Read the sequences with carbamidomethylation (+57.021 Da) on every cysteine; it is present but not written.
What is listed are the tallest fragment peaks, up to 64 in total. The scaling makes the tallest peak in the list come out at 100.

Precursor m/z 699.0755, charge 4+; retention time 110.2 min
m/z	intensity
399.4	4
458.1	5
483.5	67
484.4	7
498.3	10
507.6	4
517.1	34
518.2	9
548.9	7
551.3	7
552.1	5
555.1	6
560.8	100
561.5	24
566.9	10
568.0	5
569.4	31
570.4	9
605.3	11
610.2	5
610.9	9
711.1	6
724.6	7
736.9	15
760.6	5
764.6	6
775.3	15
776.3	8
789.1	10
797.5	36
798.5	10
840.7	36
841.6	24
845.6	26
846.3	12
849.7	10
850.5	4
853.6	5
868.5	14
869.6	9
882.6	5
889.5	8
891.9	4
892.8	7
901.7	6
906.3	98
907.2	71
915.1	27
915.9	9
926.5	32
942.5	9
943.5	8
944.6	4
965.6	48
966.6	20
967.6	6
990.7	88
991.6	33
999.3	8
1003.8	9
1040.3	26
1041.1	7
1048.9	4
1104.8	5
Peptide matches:
1. QMDQWVELNRHEMMPAVEASTYK	high, 99%
PTMs: none; Elemental formula: C120H185N33O38S3; Calculated monoisotopic mass: 2792.2720 Da; Bond coverage: 9 of 22; From protein: Uncharacterized protein (B9G79_08850, A0A1Z3NDB6); Residues: 65-87; Organism: Bdellovibrio bacteriovorus; Observed mass: 2792.273 Da; Stretches of unproven order: Q1-M2, D3-V6, E7-L8, N9-M13, V17-E18, S20-K23
Annotation:
m/z 399.4: y7++
m/z 483.5: y9++
m/z 498.3: y4
m/z 548.9: y10++
m/z 566.9: b13+++
m/z 569.4: y5
m/z 570.4: y5 isotope
m/z 797.5: y7
m/z 798.5: y7 isotope
m/z 845.6: y21+++
m/z 849.7: b13++
m/z 868.5: y8
m/z 869.6: y8 isotope
m/z 882.6: y15++
m/z 889.5: a7 or y22+++
m/z 915.1: b14++
m/z 965.6: y9
m/z 966.6: y9 isotope
m/z 999.3: b16++
m/z 1003.8: y17++

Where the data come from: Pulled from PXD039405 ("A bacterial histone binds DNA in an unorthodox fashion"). The sample: organism: Bdellovibrio bacteriovorus; material: cells; extract: sucrose gradient top fraction (soluble cytosolic proteins); method: LTQ Orbitrap Velos, CID, 120 min stepped gradient. The sample was digested using trypsin. Fragmentation | CID. Expect fragment mass errors of up to 0.5 m/z.